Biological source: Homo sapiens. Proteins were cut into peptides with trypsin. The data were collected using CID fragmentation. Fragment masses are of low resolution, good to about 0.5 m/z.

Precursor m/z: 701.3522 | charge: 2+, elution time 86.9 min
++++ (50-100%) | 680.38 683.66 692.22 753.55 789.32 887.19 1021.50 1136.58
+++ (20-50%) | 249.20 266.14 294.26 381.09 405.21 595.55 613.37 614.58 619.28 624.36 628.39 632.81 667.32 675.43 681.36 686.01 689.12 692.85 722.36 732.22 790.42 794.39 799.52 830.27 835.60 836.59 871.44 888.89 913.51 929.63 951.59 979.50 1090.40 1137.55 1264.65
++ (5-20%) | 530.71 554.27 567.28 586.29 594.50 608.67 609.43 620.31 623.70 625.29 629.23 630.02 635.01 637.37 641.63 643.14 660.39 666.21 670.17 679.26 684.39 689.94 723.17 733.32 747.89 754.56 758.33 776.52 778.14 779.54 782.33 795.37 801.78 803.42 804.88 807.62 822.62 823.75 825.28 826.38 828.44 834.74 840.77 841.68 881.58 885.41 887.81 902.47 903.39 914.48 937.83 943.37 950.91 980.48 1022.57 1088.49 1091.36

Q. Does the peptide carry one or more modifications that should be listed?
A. No reportable modification.

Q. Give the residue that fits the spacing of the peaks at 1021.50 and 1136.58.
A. The observed gap, 115.08, agrees with the residue mass of aspartate (D), 115.03.

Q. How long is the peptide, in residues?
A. Its length is 11 residues.

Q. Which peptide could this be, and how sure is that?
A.
1. HQDWLNGKEFK | 0.99

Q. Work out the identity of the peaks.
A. b2-NH3 249.20, b2 266.14, y2 294.26, b3 381.09, y3-H2O 405.21, b4 567.28, b10++ 628.39, y10++ 632.81, b5 680.38, b5 isotope 681.36, prec-H2O++ 692.22, y6 722.36, y6 isotope 723.17, b6 794.39, b6 isotope 795.37, y7 835.60, y7 isotope 836.59, b8 979.50, b8 isotope 980.48, y8 1021.50, y8 isotope 1022.57, y9 1136.58, y9 isotope 1137.55, y10 1264.65

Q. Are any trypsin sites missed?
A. 1 missed: after K8.

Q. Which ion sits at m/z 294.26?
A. The peak at m/z 294.26 is the ion y2, which here means the last 2 residues (FK), charge 1+.

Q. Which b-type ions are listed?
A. b2, b3, b4, b5, b6, b8 and b10.

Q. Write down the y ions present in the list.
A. y2, y6, y7, y8, y9 and y10.